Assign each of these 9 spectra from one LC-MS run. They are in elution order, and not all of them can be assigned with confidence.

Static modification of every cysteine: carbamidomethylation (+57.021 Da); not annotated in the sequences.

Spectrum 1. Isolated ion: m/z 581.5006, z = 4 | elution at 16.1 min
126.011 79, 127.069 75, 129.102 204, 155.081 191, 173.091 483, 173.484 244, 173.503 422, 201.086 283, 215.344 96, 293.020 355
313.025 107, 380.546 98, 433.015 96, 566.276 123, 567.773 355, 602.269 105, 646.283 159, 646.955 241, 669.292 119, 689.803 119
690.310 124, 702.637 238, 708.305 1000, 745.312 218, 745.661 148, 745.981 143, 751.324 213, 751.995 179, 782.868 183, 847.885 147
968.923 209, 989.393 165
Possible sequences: unassigned
Neutral mass: 2321.973 Da

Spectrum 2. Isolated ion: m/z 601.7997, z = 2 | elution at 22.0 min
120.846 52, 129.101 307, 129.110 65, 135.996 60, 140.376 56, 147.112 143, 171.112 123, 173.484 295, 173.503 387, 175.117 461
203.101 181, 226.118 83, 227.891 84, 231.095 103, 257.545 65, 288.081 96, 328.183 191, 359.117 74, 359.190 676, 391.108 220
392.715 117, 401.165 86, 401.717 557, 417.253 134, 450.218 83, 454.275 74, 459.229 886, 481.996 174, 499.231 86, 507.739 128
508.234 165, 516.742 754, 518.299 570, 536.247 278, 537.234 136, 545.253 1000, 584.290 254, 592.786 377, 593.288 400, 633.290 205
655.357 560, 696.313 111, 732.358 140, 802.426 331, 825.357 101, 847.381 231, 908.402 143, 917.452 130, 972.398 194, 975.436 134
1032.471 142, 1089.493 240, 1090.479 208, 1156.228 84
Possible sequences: no peptide assigned
Neutral mass: 1201.585 Da

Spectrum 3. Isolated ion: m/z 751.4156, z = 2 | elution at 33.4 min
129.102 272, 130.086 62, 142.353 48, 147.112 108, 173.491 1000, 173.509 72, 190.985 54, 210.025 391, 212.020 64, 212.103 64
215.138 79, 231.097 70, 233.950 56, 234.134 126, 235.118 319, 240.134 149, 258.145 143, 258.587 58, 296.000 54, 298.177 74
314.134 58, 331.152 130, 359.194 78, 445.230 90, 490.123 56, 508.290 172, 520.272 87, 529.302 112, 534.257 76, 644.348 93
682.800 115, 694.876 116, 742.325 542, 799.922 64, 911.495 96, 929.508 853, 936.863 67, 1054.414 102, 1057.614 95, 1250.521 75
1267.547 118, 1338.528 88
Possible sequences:
1. ITTEKPAGAISGTQK - 90%
Elemental formula: C64H112N18O23; Monoisotopic mass: 1500.8148 Da; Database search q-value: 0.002; Neutral mass: 1500.817 Da; Residues the ladder does not order: T3-E4, P6-I10, S11-Q14
Peak labels:
  147.112 y1
  520.272 y5
  929.508 y10
  1057.614 y11
  529.302 y11++
  644.348 y13++
  694.876 y14++
  215.138 b2
  445.230 b4
  129.102 y1-H2O
  130.086 y1-NH3
  258.145 y2-NH3
  359.194 y3-NH3
  911.495 y10-H2O
  298.177 b3-H2O

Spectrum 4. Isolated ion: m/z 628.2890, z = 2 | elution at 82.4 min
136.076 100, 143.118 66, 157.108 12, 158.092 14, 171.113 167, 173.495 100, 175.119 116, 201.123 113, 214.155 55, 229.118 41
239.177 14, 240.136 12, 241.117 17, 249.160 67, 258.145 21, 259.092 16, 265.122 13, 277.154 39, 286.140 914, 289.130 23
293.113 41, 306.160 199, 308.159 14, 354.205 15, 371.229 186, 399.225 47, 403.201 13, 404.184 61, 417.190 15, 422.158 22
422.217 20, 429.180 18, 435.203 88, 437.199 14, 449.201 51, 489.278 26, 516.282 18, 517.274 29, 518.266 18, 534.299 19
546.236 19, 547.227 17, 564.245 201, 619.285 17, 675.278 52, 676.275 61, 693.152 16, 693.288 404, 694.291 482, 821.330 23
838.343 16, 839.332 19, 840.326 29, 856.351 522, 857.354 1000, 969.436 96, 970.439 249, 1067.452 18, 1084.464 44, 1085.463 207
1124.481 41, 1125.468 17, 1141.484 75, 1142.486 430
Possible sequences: none found
Neutral mass: 1254.563 Da
A peptide near this m/z would explain some peaks: LGDLYEEEMR (2+, m/z 627.79): b2 171.113, y1 175.119, b3 286.140, y2 306.160, b4 399.225, y3 435.203, y4 564.245, y5 693.288, y6 856.351, y7 969.436, y8 1084.464, y9 1141.484

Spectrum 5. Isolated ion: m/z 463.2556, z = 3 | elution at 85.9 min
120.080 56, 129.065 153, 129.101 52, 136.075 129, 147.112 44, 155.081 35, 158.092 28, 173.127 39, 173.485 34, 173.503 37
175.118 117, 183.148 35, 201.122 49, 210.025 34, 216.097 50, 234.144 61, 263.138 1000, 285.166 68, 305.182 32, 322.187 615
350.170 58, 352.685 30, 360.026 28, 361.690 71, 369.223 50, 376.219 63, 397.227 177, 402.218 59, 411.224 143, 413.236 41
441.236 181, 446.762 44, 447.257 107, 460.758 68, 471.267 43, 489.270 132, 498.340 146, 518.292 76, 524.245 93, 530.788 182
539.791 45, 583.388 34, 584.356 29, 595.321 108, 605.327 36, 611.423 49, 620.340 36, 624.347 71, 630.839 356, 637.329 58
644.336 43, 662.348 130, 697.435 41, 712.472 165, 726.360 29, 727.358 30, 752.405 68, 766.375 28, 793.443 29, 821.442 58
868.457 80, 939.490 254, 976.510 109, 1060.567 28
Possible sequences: unknown
Neutral mass: 1386.745 Da
A peptide near this m/z would explain some peaks: RFHPPSVVGTLGSAAAASK (4+, m/z 464.01): y1 147.112, y2 234.144, y3 305.182, y4 376.219, b3 441.236, y5 447.257, y6 518.292, y7 605.327, y8 662.348, b7 821.442

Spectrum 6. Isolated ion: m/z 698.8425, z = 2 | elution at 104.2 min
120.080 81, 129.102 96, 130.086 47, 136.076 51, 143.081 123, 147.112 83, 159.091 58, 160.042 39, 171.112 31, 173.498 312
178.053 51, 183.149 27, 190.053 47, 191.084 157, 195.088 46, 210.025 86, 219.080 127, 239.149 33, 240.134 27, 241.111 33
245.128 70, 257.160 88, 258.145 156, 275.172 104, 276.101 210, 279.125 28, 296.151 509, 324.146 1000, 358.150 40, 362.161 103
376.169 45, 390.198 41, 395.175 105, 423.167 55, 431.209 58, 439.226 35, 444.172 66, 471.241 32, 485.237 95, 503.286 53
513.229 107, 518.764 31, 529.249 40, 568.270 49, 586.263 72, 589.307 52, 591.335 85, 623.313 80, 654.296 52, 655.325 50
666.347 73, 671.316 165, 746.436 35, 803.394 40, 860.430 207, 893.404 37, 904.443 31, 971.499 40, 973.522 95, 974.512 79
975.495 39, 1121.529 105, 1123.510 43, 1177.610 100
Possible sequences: no peptide assigned
Neutral mass: 1395.670 Da
A peptide near this m/z would explain some peaks: SMGFIGHYLDQK (2+, m/z 698.34): y1 147.112, b2 219.080, y2 275.172, b3 276.101, y3 390.198, b4 423.167, y4 503.286, y5 666.347, y7 860.430

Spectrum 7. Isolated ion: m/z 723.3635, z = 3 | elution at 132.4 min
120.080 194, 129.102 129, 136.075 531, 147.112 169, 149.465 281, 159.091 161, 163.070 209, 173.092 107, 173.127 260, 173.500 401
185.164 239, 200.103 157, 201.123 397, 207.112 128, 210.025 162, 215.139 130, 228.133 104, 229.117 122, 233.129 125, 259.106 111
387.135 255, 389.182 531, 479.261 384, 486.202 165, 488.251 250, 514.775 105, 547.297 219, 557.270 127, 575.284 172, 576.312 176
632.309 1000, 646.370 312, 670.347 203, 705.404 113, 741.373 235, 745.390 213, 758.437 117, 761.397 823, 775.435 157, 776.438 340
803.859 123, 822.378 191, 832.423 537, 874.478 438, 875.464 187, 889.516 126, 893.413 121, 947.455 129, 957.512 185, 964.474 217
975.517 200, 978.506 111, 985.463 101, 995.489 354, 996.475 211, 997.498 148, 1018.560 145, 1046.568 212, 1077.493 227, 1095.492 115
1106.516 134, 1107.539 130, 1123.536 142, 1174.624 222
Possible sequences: unassigned
Neutral mass: 2167.069 Da
A peptide near this m/z would explain some peaks: RYNLVDLTAQYSLPCEVK (3+, m/z 723.71): y1 147.112, b4 547.297, y5 632.309, b5 646.370, y6 745.390, b6 761.397, y7 832.423, b7 874.478, y8 995.489, b9 1046.568, b10 1174.624

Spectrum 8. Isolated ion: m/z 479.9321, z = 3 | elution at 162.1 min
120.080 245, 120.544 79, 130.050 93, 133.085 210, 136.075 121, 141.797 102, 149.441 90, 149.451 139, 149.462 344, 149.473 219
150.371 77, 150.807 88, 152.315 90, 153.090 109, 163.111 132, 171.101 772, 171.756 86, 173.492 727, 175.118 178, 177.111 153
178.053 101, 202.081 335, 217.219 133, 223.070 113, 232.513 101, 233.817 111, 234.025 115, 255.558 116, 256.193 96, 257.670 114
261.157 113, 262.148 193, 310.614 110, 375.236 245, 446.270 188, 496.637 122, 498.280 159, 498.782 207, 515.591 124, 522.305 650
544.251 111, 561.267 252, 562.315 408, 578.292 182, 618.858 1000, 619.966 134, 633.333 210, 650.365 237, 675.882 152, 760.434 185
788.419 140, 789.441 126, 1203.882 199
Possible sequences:
1. SNIRKSYDSVIR - 70%
Neutral mass: 1436.774 Da
Peak labels:
  175.118 y1
  562.315 y9++
  618.858 y10++
  675.882 y11++
  202.081 b2
  136.075 Imm-Y

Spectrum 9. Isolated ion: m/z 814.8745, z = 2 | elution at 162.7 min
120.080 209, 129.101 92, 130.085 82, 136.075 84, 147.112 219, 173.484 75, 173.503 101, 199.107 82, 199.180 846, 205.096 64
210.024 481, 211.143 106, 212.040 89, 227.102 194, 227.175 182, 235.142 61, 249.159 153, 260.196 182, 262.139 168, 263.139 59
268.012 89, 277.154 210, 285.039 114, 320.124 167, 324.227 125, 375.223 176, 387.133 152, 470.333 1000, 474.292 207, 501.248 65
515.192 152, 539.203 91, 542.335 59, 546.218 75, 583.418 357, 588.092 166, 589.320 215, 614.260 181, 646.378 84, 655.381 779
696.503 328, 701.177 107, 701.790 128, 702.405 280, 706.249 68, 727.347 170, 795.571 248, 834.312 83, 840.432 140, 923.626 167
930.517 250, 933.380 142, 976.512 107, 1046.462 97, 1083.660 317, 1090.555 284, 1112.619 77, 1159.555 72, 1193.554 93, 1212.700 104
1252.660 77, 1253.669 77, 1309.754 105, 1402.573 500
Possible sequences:
1. VEEEDRCKLYCK - 50%
Neutral mass: 1627.734 Da
Peak labels:
  147.112 y1
  1046.462 b8
  1159.555 b9
  129.101 y1-H2O
  130.085 y1-NH3
  136.075 Imm-Y
Further peaks fit a co-eluting peptide: FGDPECQVILPLLK (2+, m/z 814.94): b2 205.096, y2 260.196, b3 320.124, y4 470.333, b5 546.218, y5 583.418, y6 696.503, b6 706.249, y7 795.571, b7 834.312, y8 923.626, b8 933.380, y9 1083.660, y10 1212.700, y11 1309.754

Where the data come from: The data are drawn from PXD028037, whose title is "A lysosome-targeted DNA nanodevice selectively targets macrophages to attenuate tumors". The specimen is from Mus musculus. The study asks why tumor-associated macrophages cross-present antigens poorly, linking this to hyperactive lysosomal cysteine protease activity, and tests a lysosome-targeted DNA nanodevice (E64-DNA) that inhibits these proteases in mouse tumor models. Proteomics compared whole-cell lysates of M1 and M2 bone marrow-derived macrophages and sorted M1-like and M2-like tumor-associated macrophages. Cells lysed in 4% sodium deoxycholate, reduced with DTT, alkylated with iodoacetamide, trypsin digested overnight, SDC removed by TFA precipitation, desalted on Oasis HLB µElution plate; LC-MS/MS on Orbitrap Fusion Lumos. Digestion was done with trypsin. Spectra were recorded on Orbitrap Fusion Lumos using HCD fragmentation.